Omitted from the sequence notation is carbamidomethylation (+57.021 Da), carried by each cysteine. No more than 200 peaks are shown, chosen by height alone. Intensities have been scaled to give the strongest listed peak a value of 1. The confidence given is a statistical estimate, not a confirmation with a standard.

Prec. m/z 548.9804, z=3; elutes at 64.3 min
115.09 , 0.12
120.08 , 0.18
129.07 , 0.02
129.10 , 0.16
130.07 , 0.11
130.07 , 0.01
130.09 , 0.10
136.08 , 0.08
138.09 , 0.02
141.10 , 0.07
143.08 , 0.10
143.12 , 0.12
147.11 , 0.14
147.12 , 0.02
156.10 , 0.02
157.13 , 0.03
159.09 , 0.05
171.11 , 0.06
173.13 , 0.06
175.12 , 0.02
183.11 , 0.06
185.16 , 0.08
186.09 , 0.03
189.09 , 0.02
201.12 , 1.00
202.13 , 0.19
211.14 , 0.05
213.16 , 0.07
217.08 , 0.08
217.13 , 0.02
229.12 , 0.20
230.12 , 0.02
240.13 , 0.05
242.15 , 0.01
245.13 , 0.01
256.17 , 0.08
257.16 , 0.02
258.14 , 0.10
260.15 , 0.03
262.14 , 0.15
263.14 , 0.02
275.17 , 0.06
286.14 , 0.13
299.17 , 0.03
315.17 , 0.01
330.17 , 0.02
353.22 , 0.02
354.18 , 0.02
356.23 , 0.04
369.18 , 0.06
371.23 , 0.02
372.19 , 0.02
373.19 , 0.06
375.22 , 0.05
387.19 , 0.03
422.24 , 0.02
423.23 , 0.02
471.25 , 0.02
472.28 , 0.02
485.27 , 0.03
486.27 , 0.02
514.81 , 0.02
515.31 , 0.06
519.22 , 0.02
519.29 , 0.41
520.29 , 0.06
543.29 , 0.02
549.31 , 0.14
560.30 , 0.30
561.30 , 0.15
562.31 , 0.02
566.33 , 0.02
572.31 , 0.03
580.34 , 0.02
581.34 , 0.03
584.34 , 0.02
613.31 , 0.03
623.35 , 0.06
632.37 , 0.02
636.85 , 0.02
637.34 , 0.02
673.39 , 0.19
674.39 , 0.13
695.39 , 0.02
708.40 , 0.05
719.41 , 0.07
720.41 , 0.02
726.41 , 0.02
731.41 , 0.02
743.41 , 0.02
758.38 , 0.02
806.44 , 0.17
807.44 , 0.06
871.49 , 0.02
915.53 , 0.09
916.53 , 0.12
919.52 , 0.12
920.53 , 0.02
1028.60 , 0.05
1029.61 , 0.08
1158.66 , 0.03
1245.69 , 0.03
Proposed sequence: AAIVEK[+114.0429]LSSLPFQK (prob. 0.99)
Modified residues: a diglycine remnant of ubiquitin on K6
Formula: C75H125N19O22
Calculated monoisotopic mass: 1643.9247 Da
Error: -3.2 ppm
Share of listed intensity explained: 33%
Bond coverage: 11 of 13
Residues the ladder does not order: V4-E5
Ions assigned:
- a2+, 115.09
- imm F, 120.08
- y1-H2O+, 129.10
- y1-NH3+, 130.09
- y2++, 138.09
- b2+, 143.08
- y1+, 147.11
- b3+, 256.17
- y2-NH3+, 258.14
- y4++, 260.15
- y2+, 275.17
- int PFQ, 373.19
- y3+, 422.24
- int VEK[+114.0429], 471.25
- int EK[+114.0429]L, 485.27
- int LPFQ, 486.27
- y4+, 519.29
- y4+ M+1, 520.29
- int EK[+114.0429]LS, 572.31
- y9++, 581.34
- int IVEK[+114.0429], 584.34
- y5+, 632.37
- y10-H2O++, 636.85
- y10-NH3++, 637.34
- y11++, 695.39
- b6-H2O+, 708.40
- y6+, 719.41
- y6+ M+1, 720.41
- b6+, 726.41
- y12-NH3++, 743.41
- y7+, 806.44
- y7+ M+1, 807.44
- y8+, 919.52
- y8+ M+1, 920.53

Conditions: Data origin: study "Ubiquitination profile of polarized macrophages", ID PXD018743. This sample is of Mus musculus origin. Sample conditions: material: macrophages; treatment: interleukin-4; extract: K-ε-GG ubiquitin remnant peptide enrichment. The protease here was trypsin. The spectra come from Q Exactive, and fragmentation was by HCD.